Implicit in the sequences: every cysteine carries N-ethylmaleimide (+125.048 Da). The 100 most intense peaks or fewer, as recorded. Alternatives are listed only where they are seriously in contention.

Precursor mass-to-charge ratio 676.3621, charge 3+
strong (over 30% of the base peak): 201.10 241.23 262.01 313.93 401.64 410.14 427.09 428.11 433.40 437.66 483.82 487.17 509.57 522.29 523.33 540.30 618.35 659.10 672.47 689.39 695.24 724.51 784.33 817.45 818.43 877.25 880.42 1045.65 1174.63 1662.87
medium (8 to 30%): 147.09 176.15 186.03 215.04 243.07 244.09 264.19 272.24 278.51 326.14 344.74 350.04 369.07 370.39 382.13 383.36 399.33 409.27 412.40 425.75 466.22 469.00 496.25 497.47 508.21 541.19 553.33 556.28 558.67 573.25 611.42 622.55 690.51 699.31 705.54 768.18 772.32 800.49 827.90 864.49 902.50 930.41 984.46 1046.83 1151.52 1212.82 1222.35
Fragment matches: {"147.09": "y1 +K", "618.35": "y5", "689.39": "y6 +A", "817.45": "y7 +Q", "930.41": "y8 +I", "1045.65": "y9 +D", "523.33": "y9++", "1174.63": "y10 +E", "243.07": "b2 +[+42.0106]-EA", "540.30": "b5 +ALL", "611.42": "b6 +A", "724.51": "b7 +L", "705.54": "b13++", "522.29": "b5-H2O", "215.04": "a2", "409.27": "y7++ or b4-H2O", "541.19": "b5 iso1", "690.51": "y6 iso1", "818.43": "y7 iso1", "1046.83": "y9 iso1"}
Best candidate: [+42.0106]-EAALLALEEDIQANLIMK
Confidence: likely, 80%
Runners-up: other [long shot, 20%]
Measured neutral mass: 2026.064 Da

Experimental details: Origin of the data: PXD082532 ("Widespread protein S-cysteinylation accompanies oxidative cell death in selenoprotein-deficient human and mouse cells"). Organisms in this study: Homo sapiens and Mus musculus. The sample: extract: in-gel tryptic digest. Digestion was done with trypsin. The fragmentation method was HCD, and the measurements were made on Orbitrap Fusion Lumos. Expect fragment mass errors of up to 0.5 m/z.